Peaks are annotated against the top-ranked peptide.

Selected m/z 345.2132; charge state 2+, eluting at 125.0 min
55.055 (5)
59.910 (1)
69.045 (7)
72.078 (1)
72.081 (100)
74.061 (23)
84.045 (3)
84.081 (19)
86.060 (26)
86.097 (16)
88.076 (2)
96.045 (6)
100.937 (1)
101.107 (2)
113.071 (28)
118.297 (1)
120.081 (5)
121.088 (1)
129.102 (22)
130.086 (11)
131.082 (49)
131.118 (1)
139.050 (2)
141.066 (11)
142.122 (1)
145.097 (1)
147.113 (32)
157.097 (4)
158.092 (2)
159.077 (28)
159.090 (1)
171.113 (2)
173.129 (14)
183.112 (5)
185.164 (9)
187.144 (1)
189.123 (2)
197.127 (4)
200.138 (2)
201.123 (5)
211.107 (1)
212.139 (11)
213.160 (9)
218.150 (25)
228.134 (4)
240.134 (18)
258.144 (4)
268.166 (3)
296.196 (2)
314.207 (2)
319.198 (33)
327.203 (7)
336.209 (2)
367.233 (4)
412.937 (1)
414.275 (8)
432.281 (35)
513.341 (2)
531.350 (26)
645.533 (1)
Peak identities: y1 = 147.113, y2 = 218.150, y3 = 319.198, y4 = 432.281, y5 = 531.350, b2 = 159.077, b3 = 258.144, y1-H2O = 129.102, y1-NH3 = 130.086, y2-H2O = 200.138, y2-NH3 = 201.123, y4-H2O = 414.275, y5-H2O = 513.341, b2-H2O = 141.066, b3-H2O = 240.134, a2 = 131.082, parent-H2O^2 = 336.209, internal VL-CO = 185.164, internal VL = 213.160, internal TVL-H2O = 296.196, internal TVL = 314.207, V immonium = 72.081, T immonium = 74.061, K-NH3 immonium = 84.081, L/I immonium = 86.097, K immonium = 101.107
Best candidate: GTVLTAK [secure]
Modifications: none
Elemental formula: C30H56N8O10
Theoretical neutral mass: 688.4119 Da
Explained intensity: 75%
Backbone bonds with an ion: 5 of 6
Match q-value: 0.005
Source protein: Hemoglobin alpha, subunit A (HBAA, B5G3P7)
Location: 134-140
Specificity: one end was not made by the enzyme
Order taken from the database: G1-T2

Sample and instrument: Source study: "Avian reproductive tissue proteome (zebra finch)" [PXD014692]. The sample was taken from Taeniopygia guttata. Sample details: run type: fraction series; extract: RIPA buffer protein extract, SDS-PAGE in-gel tryptic digest. The proteins were cleaved with trypsin. Instrument: Q Exactive; fragmentation: HCD.